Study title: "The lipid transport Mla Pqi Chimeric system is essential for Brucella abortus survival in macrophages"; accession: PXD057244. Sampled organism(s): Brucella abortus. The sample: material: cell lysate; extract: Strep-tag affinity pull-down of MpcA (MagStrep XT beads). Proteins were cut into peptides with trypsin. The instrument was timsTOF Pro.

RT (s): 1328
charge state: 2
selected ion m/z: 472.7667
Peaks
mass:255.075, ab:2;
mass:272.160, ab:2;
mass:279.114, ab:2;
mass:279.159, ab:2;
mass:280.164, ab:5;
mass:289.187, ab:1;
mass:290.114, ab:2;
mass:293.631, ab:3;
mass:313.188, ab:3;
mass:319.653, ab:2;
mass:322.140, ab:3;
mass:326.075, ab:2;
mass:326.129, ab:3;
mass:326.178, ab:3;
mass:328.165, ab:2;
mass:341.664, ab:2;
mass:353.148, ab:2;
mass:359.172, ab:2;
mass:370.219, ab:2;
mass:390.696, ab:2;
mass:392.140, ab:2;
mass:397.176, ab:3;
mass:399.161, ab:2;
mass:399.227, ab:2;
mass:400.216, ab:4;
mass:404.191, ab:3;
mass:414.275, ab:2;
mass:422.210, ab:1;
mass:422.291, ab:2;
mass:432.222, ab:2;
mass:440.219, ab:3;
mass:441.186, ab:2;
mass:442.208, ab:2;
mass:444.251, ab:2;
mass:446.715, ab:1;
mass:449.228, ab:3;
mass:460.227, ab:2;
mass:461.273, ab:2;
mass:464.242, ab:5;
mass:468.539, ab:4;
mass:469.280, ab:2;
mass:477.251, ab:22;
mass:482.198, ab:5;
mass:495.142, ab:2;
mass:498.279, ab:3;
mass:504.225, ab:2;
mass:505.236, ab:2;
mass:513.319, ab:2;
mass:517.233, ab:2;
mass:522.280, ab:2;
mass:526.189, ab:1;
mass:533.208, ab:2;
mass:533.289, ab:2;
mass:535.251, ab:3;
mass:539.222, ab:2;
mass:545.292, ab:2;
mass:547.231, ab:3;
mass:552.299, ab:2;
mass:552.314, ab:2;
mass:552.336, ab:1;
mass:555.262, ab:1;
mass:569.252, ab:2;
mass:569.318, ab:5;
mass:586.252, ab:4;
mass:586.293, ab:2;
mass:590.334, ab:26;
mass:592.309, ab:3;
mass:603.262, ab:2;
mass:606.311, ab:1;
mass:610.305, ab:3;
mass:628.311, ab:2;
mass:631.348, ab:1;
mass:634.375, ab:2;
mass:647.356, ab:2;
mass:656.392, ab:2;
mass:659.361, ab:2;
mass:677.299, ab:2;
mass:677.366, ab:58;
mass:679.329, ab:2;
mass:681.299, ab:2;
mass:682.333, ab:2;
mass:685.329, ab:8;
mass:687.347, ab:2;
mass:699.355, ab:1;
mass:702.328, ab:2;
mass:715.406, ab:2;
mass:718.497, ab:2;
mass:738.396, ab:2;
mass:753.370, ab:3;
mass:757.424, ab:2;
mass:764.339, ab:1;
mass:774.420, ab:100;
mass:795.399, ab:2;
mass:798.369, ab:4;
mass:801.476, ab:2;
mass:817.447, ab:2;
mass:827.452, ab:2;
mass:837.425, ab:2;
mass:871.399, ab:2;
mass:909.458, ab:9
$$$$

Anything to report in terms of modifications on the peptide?
No modifications to list.

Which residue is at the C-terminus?
Residue: lysine (K).

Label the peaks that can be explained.
- y4, 477.251
- y5, 590.334
- y6, 677.366
- y7, 774.420
- y4-NH3, 460.227
- y6-H2O, 659.361
- y8-H2O, 827.452
- int SLA, 272.160
- int LAQ, 313.188
- int SLAQ, 400.216
- int PSLAQM, 628.311

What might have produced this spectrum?
* VAPSLAQMK [fairly high, 95%]

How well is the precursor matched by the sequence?
Calc. m/z 472.7653, error +2.9 ppm.

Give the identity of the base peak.
The peak at m/z 774.420 is assigned to y7, which represents the last 7 residues (PSLAQMK), charge 1+.

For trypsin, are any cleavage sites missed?
No, none.